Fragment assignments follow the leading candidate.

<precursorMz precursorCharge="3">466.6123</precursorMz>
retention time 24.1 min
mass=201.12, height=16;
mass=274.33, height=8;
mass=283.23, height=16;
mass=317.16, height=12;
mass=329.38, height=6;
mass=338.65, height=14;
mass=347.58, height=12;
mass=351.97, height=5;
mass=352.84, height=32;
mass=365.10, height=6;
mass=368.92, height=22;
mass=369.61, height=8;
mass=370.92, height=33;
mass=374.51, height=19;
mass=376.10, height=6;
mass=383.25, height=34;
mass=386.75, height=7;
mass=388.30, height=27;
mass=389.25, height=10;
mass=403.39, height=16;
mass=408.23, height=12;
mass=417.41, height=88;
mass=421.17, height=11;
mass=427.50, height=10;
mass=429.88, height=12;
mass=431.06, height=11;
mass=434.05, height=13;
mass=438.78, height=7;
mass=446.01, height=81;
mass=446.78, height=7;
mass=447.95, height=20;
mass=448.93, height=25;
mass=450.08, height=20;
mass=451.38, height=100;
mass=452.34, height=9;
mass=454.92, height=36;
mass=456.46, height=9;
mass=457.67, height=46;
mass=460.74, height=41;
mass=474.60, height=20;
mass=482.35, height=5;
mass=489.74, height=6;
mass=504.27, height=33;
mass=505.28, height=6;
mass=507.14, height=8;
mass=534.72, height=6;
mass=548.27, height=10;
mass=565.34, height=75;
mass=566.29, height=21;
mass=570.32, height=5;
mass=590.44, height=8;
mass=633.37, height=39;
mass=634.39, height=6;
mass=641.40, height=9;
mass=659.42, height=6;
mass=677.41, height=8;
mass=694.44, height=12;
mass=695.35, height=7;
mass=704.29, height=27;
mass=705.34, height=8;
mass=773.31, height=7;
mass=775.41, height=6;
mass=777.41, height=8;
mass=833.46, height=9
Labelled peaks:
451.38  y1+ +K[TMTpro]
565.34  y2+ +N
283.23  y2++
694.44  y3+ +E
383.25  y4++ +A
447.95  y5++ +E
504.27  b2+ +K[TMTpro]A
633.37  b3+ +E
317.16  b3++
704.29  b4+ +A
352.84  b4++
833.46  b5+ +E
417.41  b5++
548.27  y2-NH3+
677.41  y3-NH3+
438.78  y5-H2O++
408.23  b5-H2O++
460.74  p-H2O+++
452.34  y1+ M+1
505.28  b2+ M+1
566.29  y2+ M+1
634.39  b3+ M+1
695.35  y3+ M+1
705.34  b4+ M+1
Likeliest peptide: K[TMTpro]AEAENK[TMTpro]
Certainty: 0.55
Competing matches: [TMTpro]-KAEAENK[TMTpro] [0.10]
These differ only in where the modification sits.
Neutral mass: 1396.815 Da

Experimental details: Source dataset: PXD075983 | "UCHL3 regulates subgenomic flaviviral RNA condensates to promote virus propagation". Organism: Homo sapiens. Experimental condition: strain: HEK293; material: streptavidin pulldown of cell lysate; extract: biotinylated proteins (BASU proximity labelling, streptavidin enrichment); mixed conditions: ZIKV sfRNA-BoxB or control RNA motif, Zika virus or mock infection. enzyme=trypsin. Note that the data were acquired on Q Exactive HF with CID fragmentation. Fragment tolerance: 0.5 m/z.